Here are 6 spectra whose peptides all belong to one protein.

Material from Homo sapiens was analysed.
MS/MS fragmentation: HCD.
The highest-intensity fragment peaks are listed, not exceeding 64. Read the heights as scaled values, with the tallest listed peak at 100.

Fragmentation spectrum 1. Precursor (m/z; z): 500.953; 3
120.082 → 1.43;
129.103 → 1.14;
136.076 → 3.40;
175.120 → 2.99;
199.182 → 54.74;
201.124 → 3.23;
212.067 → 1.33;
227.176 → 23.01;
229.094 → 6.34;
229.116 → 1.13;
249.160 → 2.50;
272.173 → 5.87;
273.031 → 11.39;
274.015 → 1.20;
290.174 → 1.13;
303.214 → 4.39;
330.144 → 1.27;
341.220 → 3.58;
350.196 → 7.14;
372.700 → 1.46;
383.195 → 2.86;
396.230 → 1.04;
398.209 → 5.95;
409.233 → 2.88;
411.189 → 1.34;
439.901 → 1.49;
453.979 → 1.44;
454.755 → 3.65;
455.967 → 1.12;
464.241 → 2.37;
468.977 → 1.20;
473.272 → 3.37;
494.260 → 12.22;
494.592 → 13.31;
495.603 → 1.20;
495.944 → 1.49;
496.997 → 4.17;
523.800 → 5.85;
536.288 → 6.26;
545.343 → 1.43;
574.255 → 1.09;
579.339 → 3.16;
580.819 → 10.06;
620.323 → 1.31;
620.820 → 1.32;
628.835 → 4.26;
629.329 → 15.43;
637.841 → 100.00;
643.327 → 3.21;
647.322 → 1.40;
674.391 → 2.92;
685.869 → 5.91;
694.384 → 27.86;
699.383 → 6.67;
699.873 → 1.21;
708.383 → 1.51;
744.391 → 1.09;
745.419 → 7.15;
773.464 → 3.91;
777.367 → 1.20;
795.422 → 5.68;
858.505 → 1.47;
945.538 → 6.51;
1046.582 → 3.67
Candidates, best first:
1. IINNTSLAELEKR (99%)
Fragment assignments:
120.082 → 1.43 "n/a";
129.103 → 1.14 "n/a";
136.076 → 3.40 "n/a";
175.120 → 2.99 "y1";
199.182 → 54.74 "a2";
201.124 → 3.23 "int SL";
212.067 → 1.33 "n/a";
227.176 → 23.01 "b2";
229.094 → 6.34 "int NN";
229.116 → 1.13 "n/a";
249.160 → 2.50 "n/a";
272.173 → 5.87 "n/a";
273.031 → 11.39 "n/a";
274.015 → 1.20 "n/a";
290.174 → 1.13 "n/a";
303.214 → 4.39 "y2";
330.144 → 1.27 "int NNT";
341.220 → 3.58 "b3";
350.196 → 7.14 "n/a";
372.700 → 1.46 "n/a";
383.195 → 2.86 "n/a";
396.230 → 1.04 "n/a";
398.209 → 5.95 "n/a";
409.233 → 2.88 "n/a";
411.189 → 1.34 "n/a";
439.901 → 1.49 "n/a";
453.979 → 1.44 "n/a";
454.755 → 3.65 "n/a";
455.967 → 1.12 "n/a";
464.241 → 2.37 "n/a";
468.977 → 1.20 "n/a";
473.272 → 3.37 "y8 2+";
494.260 → 12.22 "n/a";
494.592 → 13.31 "n/a";
495.603 → 1.20 "n/a";
495.944 → 1.49 "n/a";
496.997 → 4.17 "n/a";
523.800 → 5.85 "y9 2+";
536.288 → 6.26 "n/a";
545.343 → 1.43 "y4";
574.255 → 1.09 "n/a";
579.339 → 3.16 "n/a";
580.819 → 10.06 "y10 2+";
620.323 → 1.31 "n/a";
620.820 → 1.32 "n/a";
628.835 → 4.26 "y11-H2O 2+";
629.329 → 15.43 "y11-NH3 2+";
637.841 → 100.00 "y11 2+";
643.327 → 3.21 "n/a";
647.322 → 1.40 "n/a";
674.391 → 2.92 "y5";
685.869 → 5.91 "y12-NH3 2+";
694.384 → 27.86 "y12 2+";
699.383 → 6.67 "n/a";
699.873 → 1.21 "n/a";
708.383 → 1.51 "n/a";
744.391 → 1.09 "n/a";
745.419 → 7.15 "y6";
773.464 → 3.91 "n/a";
777.367 → 1.20 "n/a";
795.422 → 5.68 "n/a";
858.505 → 1.47 "y7";
945.538 → 6.51 "y8";
1046.582 → 3.67 "y9"

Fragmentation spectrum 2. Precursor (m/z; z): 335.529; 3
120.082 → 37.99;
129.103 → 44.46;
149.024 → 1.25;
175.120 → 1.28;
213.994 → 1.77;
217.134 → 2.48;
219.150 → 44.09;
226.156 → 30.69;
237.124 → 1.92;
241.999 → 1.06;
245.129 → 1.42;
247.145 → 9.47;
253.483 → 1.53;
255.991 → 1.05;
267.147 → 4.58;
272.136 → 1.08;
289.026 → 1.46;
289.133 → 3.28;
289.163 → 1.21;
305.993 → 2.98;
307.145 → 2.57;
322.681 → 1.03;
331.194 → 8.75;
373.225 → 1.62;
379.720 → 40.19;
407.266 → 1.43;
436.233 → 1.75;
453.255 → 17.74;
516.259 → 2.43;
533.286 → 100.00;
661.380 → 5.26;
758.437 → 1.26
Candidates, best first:
1. VFPKPFNR (99%)
Fragment assignments:
120.082 → 37.99 "imm. F";
129.103 → 44.46 "n/a";
149.024 → 1.25 "n/a";
175.120 → 1.28 "y1";
213.994 → 1.77 "n/a";
217.134 → 2.48 "int FP-CO";
219.150 → 44.09 "a2";
226.156 → 30.69 "int PK";
237.124 → 1.92 "n/a";
241.999 → 1.06 "n/a";
245.129 → 1.42 "int FP";
247.145 → 9.47 "b2";
253.483 → 1.53 "y6 3+";
255.991 → 1.05 "n/a";
267.147 → 4.58 "y4 2+";
272.136 → 1.08 "y2-NH3";
289.026 → 1.46 "n/a";
289.133 → 3.28 "n/a";
289.163 → 1.21 "y2";
305.993 → 2.98 "n/a";
307.145 → 2.57 "n/a";
322.681 → 1.03 "y5-NH3 2+";
331.194 → 8.75 "y5 2+";
373.225 → 1.62 "int FPK";
379.720 → 40.19 "y6 2+";
407.266 → 1.43 "n/a";
436.233 → 1.75 "y3";
453.255 → 17.74 "y7 2+";
516.259 → 2.43 "y4-NH3";
533.286 → 100.00 "y4";
661.380 → 5.26 "y5";
758.437 → 1.26 "y6"

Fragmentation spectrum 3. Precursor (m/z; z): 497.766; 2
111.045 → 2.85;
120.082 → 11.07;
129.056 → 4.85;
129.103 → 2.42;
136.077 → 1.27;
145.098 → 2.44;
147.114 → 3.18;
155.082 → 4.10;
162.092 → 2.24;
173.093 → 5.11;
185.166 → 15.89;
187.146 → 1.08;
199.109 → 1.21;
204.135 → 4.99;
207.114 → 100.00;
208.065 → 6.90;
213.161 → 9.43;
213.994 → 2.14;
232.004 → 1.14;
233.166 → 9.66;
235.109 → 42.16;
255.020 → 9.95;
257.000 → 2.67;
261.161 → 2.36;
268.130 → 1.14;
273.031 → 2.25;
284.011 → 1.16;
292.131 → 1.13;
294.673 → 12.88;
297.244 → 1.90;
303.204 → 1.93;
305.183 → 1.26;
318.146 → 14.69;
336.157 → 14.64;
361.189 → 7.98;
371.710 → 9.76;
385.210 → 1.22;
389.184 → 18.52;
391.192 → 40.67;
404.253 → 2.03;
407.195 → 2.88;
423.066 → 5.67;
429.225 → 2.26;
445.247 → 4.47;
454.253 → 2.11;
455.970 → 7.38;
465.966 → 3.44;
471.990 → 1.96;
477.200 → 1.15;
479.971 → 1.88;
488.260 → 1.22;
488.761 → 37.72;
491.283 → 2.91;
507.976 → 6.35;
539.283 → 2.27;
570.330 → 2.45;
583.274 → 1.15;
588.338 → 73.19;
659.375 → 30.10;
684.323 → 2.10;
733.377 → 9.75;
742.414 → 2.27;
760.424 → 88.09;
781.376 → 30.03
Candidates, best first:
1. SFTAPSTVGK (99%)
Fragment assignments:
111.045 → 2.85 "n/a";
120.082 → 11.07 "imm. F";
129.056 → 4.85 "n/a";
129.103 → 2.42 "y1-H2O";
136.077 → 1.27 "n/a";
145.098 → 2.44 "int TA-CO";
147.114 → 3.18 "y1";
155.082 → 4.10 "int TA-H2O";
162.092 → 2.24 "n/a";
173.093 → 5.11 "int TA";
185.166 → 15.89 "n/a";
187.146 → 1.08 "n/a";
199.109 → 1.21 "n/a";
204.135 → 4.99 "y2";
207.114 → 100.00 "a2";
208.065 → 6.90 "n/a";
213.161 → 9.43 "n/a";
213.994 → 2.14 "n/a";
232.004 → 1.14 "n/a";
233.166 → 9.66 "n/a";
235.109 → 42.16 "b2";
255.020 → 9.95 "n/a";
257.000 → 2.67 "n/a";
261.161 → 2.36 "n/a";
268.130 → 1.14 "n/a";
273.031 → 2.25 "n/a";
284.011 → 1.16 "n/a";
292.131 → 1.13 "n/a";
294.673 → 12.88 "y6 2+";
297.244 → 1.90 "n/a";
303.204 → 1.93 "y3";
305.183 → 1.26 "n/a";
318.146 → 14.69 "b3-H2O";
336.157 → 14.64 "b3";
361.189 → 7.98 "n/a";
371.710 → 9.76 "y8-H2O 2+";
385.210 → 1.22 "int PSTV";
389.184 → 18.52 "b4-H2O";
391.192 → 40.67 "n/a";
404.253 → 2.03 "y4";
407.195 → 2.88 "b4";
423.066 → 5.67 "n/a";
429.225 → 2.26 "n/a";
445.247 → 4.47 "y9-H2O 2+";
454.253 → 2.11 "y9 2+";
455.970 → 7.38 "n/a";
465.966 → 3.44 "n/a";
471.990 → 1.96 "n/a";
477.200 → 1.15 "n/a";
479.971 → 1.88 "n/a";
488.260 → 1.22 "n/a";
488.761 → 37.72 "parent-H2O 2+";
491.283 → 2.91 "y5";
507.976 → 6.35 "n/a";
539.283 → 2.27 "n/a";
570.330 → 2.45 "y6-H2O";
583.274 → 1.15 "n/a";
588.338 → 73.19 "y6";
659.375 → 30.10 "y7";
684.323 → 2.10 "n/a";
733.377 → 9.75 "n/a";
742.414 → 2.27 "y8-H2O";
760.424 → 88.09 "y8";
781.376 → 30.03 "n/a"

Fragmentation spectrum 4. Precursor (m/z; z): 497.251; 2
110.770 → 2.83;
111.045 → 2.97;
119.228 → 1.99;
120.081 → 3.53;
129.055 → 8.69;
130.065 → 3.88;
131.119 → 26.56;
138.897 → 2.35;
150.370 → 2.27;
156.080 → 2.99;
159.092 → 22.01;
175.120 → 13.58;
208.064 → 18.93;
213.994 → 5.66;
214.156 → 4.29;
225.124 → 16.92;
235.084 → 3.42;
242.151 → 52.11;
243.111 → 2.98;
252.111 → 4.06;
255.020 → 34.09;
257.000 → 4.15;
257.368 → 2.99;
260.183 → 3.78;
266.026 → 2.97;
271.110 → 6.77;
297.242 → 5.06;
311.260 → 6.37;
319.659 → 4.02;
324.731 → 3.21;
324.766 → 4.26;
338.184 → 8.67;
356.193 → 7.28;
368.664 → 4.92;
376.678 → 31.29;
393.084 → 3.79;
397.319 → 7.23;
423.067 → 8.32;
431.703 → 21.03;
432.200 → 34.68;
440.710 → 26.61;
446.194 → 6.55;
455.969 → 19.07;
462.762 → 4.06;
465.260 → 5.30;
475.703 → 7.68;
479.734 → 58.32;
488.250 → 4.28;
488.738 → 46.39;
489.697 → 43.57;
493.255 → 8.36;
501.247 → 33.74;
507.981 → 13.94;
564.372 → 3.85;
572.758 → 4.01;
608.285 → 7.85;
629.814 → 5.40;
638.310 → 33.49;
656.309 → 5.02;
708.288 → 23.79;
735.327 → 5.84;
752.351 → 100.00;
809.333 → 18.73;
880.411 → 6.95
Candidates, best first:
1. LQNHYYR (99%)
Fragment assignments:
110.770 → 2.83 "n/a";
111.045 → 2.97 "n/a";
119.228 → 1.99 "n/a";
120.081 → 3.53 "n/a";
129.055 → 8.69 "n/a";
130.065 → 3.88 "n/a";
131.119 → 26.56 "n/a";
138.897 → 2.35 "n/a";
150.370 → 2.27 "n/a";
156.080 → 2.99 "n/a";
159.092 → 22.01 "n/a";
175.120 → 13.58 "y1";
208.064 → 18.93 "n/a";
213.994 → 5.66 "n/a";
214.156 → 4.29 "a2";
225.124 → 16.92 "b2-NH3";
235.084 → 3.42 "n/a";
242.151 → 52.11 "b2";
243.111 → 2.98 "int QN";
252.111 → 4.06 "int NH";
255.020 → 34.09 "n/a";
257.000 → 4.15 "n/a";
257.368 → 2.99 "n/a";
260.183 → 3.78 "n/a";
266.026 → 2.97 "n/a";
271.110 → 6.77 "n/a";
297.242 → 5.06 "n/a";
311.260 → 6.37 "n/a";
319.659 → 4.02 "y4 2+";
324.731 → 3.21 "n/a";
324.766 → 4.26 "n/a";
338.184 → 8.67 "y2";
356.193 → 7.28 "b3";
368.664 → 4.92 "n/a";
376.678 → 31.29 "y5 2+";
393.084 → 3.79 "n/a";
397.319 → 7.23 "n/a";
423.067 → 8.32 "n/a";
431.703 → 21.03 "n/a";
432.200 → 34.68 "y6-NH3 2+";
440.710 → 26.61 "y6 2+";
446.194 → 6.55 "n/a";
455.969 → 19.07 "n/a";
462.762 → 4.06 "n/a";
465.260 → 5.30 "a4";
475.703 → 7.68 "n/a";
479.734 → 58.32 "n/a";
488.250 → 4.28 "parent-H2O 2+";
488.738 → 46.39 "parent-NH3 2+";
489.697 → 43.57 "n/a";
493.255 → 8.36 "b4";
501.247 → 33.74 "y3";
507.981 → 13.94 "n/a";
564.372 → 3.85 "n/a";
572.758 → 4.01 "n/a";
608.285 → 7.85 "n/a";
629.814 → 5.40 "n/a";
638.310 → 33.49 "y4";
656.309 → 5.02 "b5";
708.288 → 23.79 "n/a";
735.327 → 5.84 "y5-NH3";
752.351 → 100.00 "y5";
809.333 → 18.73 "n/a";
880.411 → 6.95 "y6"

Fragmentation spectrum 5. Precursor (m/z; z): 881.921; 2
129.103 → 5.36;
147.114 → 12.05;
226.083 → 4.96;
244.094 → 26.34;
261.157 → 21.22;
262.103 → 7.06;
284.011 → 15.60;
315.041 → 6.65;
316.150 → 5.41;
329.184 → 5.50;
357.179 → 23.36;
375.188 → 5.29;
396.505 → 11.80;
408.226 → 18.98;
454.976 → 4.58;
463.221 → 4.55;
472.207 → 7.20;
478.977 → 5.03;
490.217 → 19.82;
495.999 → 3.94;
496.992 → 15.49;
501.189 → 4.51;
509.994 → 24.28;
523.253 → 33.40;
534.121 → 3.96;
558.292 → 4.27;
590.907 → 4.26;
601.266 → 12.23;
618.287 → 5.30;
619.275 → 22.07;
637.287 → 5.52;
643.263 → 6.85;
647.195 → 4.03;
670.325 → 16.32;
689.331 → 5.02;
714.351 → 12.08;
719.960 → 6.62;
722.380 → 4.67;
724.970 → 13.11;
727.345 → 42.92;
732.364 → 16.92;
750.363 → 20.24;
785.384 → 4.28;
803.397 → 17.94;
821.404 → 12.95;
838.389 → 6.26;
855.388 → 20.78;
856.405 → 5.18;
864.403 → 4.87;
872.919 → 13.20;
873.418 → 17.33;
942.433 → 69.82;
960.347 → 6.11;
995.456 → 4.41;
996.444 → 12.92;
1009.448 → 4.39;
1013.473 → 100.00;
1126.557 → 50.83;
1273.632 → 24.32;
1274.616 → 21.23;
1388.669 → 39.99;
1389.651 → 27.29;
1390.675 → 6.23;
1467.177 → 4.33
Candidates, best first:
1. SSSIDFLASQGFDFNK (99%)
Fragment assignments:
129.103 → 5.36 "y1-H2O";
147.114 → 12.05 "y1";
226.083 → 4.96 "n/a";
244.094 → 26.34 "b3-H2O";
261.157 → 21.22 "y2";
262.103 → 7.06 "b3";
284.011 → 15.60 "n/a";
315.041 → 6.65 "n/a";
316.150 → 5.41 "int SID";
329.184 → 5.50 "n/a";
357.179 → 23.36 "b4-H2O";
375.188 → 5.29 "b4";
396.505 → 11.80 "n/a";
408.226 → 18.98 "y3";
454.976 → 4.58 "n/a";
463.221 → 4.55 "int SIDF";
472.207 → 7.20 "b5-H2O";
478.977 → 5.03 "n/a";
490.217 → 19.82 "b5";
495.999 → 3.94 "n/a";
496.992 → 15.49 "n/a";
501.189 → 4.51 "n/a";
509.994 → 24.28 "n/a";
523.253 → 33.40 "y4";
534.121 → 3.96 "n/a";
558.292 → 4.27 "n/a";
590.907 → 4.26 "n/a";
601.266 → 12.23 "n/a";
618.287 → 5.30 "n/a";
619.275 → 22.07 "b6-H2O";
637.287 → 5.52 "b6";
643.263 → 6.85 "n/a";
647.195 → 4.03 "n/a";
670.325 → 16.32 "y5";
689.331 → 5.02 "n/a";
714.351 → 12.08 "n/a";
719.960 → 6.62 "n/a";
722.380 → 4.67 "n/a";
724.970 → 13.11 "n/a";
727.345 → 42.92 "y6";
732.364 → 16.92 "b7-H2O";
750.363 → 20.24 "b7";
785.384 → 4.28 "n/a";
803.397 → 17.94 "b8-H2O";
821.404 → 12.95 "b8";
838.389 → 6.26 "n/a";
855.388 → 20.78 "n/a";
856.405 → 5.18 "n/a";
864.403 → 4.87 "n/a";
872.919 → 13.20 "parent-H2O 2+";
873.418 → 17.33 "parent-NH3 2+";
942.433 → 69.82 "y8";
960.347 → 6.11 "n/a";
995.456 → 4.41 "y9-H2O";
996.444 → 12.92 "y9-NH3";
1009.448 → 4.39 "n/a";
1013.473 → 100.00 "y9";
1126.557 → 50.83 "y10";
1273.632 → 24.32 "y11";
1274.616 → 21.23 "n/a";
1388.669 → 39.99 "y12";
1389.651 → 27.29 "n/a";
1390.675 → 6.23 "n/a";
1467.177 → 4.33 "n/a"

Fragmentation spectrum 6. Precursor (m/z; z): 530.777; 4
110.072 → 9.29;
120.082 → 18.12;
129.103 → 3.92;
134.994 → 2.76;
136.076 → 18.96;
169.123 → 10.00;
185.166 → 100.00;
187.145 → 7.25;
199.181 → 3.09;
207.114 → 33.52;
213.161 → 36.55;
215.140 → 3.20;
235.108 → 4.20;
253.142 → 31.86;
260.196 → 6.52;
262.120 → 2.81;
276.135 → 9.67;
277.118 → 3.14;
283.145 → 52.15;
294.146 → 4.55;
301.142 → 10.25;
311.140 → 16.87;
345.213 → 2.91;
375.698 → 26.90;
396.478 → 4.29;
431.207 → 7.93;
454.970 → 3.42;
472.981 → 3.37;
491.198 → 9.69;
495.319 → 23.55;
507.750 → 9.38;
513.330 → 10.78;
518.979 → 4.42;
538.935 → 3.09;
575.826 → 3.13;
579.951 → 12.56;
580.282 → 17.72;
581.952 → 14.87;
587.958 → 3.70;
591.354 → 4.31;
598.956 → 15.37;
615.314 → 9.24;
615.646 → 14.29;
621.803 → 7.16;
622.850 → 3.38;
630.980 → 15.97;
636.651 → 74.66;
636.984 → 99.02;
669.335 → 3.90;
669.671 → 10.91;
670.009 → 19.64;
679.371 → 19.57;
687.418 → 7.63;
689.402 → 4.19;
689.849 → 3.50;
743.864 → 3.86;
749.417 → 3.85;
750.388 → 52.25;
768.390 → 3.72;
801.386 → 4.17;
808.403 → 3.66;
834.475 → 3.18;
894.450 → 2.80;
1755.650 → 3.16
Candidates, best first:
1. LVIGHNMLLDVM[Oxidation]HTVHQF (99%)
Fragment assignments:
110.072 → 9.29 "imm. H";
120.082 → 18.12 "imm. F";
129.103 → 3.92 "n/a";
134.994 → 2.76 "n/a";
136.076 → 18.96 "n/a";
169.123 → 10.00 "n/a";
185.166 → 100.00 "a2";
187.145 → 7.25 "n/a";
199.181 → 3.09 "n/a";
207.114 → 33.52 "n/a";
213.161 → 36.55 "b2";
215.140 → 3.20 "n/a";
235.108 → 4.20 "n/a";
253.142 → 31.86 "n/a";
260.196 → 6.52 "n/a";
262.120 → 2.81 "n/a";
276.135 → 9.67 "y2-H2O";
277.118 → 3.14 "y2-NH3";
283.145 → 52.15 "n/a";
294.146 → 4.55 "y2";
301.142 → 10.25 "n/a";
311.140 → 16.87 "n/a";
345.213 → 2.91 "n/a";
375.698 → 26.90 "n/a";
396.478 → 4.29 "n/a";
431.207 → 7.93 "y3";
454.970 → 3.42 "n/a";
472.981 → 3.37 "n/a";
491.198 → 9.69 "n/a";
495.319 → 23.55 "n/a";
507.750 → 9.38 "y8 2+";
513.330 → 10.78 "n/a";
518.979 → 4.42 "n/a";
538.935 → 3.09 "n/a";
575.826 → 3.13 "n/a";
579.951 → 12.56 "y14 3+";
580.282 → 17.72 "y14 3+ isotope";
581.952 → 14.87 "n/a";
587.958 → 3.70 "n/a";
591.354 → 4.31 "n/a";
598.956 → 15.37 "y15 3+";
615.314 → 9.24 "n/a";
615.646 → 14.29 "n/a";
621.803 → 7.16 "y10 2+";
622.850 → 3.38 "n/a";
630.980 → 15.97 "n/a";
636.651 → 74.66 "y16 3+";
636.984 → 99.02 "y16 3+ isotope";
669.335 → 3.90 "y11-H2O 2+";
669.671 → 10.91 "y17 3+";
670.009 → 19.64 "y17 3+ isotope";
679.371 → 19.57 "n/a";
687.418 → 7.63 "n/a";
689.402 → 4.19 "n/a";
689.849 → 3.50 "n/a";
743.864 → 3.86 "y12 2+";
749.417 → 3.85 "n/a";
750.388 → 52.25 "n/a";
768.390 → 3.72 "y6";
801.386 → 4.17 "n/a";
808.403 → 3.66 "n/a";
834.475 → 3.18 "n/a";
894.450 → 2.80 "n/a";
1755.650 → 3.16 "n/a"

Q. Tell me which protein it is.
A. Poly(A)-specific ribonuclease PARN (PARN, O95453).

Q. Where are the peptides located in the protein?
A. VFPKPFNR (92-99), SSSIDFLASQGFDFNK (110-125), LVIGHNMLLDVMHTVHQF (283-300), IINNTSLAELEKR (337-349), LQNHYYR (548-554), SFTAPSTVGK (557-566).

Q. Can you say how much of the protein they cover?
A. 11% of the sequence (72 out of 639 residues).